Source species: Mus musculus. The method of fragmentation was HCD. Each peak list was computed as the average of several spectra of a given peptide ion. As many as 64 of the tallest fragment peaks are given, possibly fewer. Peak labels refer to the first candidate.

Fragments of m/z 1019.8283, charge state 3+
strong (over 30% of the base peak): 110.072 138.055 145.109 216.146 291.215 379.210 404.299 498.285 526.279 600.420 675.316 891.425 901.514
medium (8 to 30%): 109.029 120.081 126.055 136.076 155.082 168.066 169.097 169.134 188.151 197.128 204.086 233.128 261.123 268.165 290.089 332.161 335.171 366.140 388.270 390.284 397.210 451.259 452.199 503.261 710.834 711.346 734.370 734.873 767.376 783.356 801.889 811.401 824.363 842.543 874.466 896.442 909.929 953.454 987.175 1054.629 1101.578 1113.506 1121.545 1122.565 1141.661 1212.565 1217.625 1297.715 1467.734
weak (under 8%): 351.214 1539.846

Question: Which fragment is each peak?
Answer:
| m/z | ion |
|---|---|
| 110.07 | imm H |
| 120.08 | imm F |
| 136.08 | imm Y |
| 145.11 | cleaved tag |
| 169.13 | internal PV-CO |
| 188.15 | a1 |
| 197.13 | internal PV |
| 216.15 | b1 |
| 291.22 | y1 |
| 351.21 | a2 |
| 379.21 | b2 |
| 404.30 | y2 |
| 498.29 | a3 |
| 526.28 | b3 |
| 600.42 | y4 |
| 675.32 | b10++ |
| 710.83 | b11++ |
| 711.35 | b11++ M+1 |
| 767.38 | b12++ |
| 783.36 | b5 |
| 801.89 | b13-H3PO4++ |
| 842.54 | y6 |
| 874.47 | y15-H3PO4++ |
| 896.44 | b6 |
| 909.93 | b15-H3PO4++ |
| 987.18 | p-H3PO4+++ |
| 1054.63 | y8 |
| 1113.51 | b8 |
| 1141.66 | y9 |
| 1212.57 | b9 |
| 1217.63 | y21-H3PO4++ |
| 1539.85 | y13-H3PO4 |

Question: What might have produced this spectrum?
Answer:
#1 [iTRAQ4plex]-AYFPC[Carbamidomethyl]IGC[Carbamidomethyl]VHAIS[Phospho]TDSPDLEPVLK[iTRAQ4plex] [probable]
#2 [iTRAQ4plex]-AYFPC[Carbamidomethyl]IGC[Carbamidomethyl]VHAIST[Phospho]DSPDLEPVLK[iTRAQ4plex] [unlikely]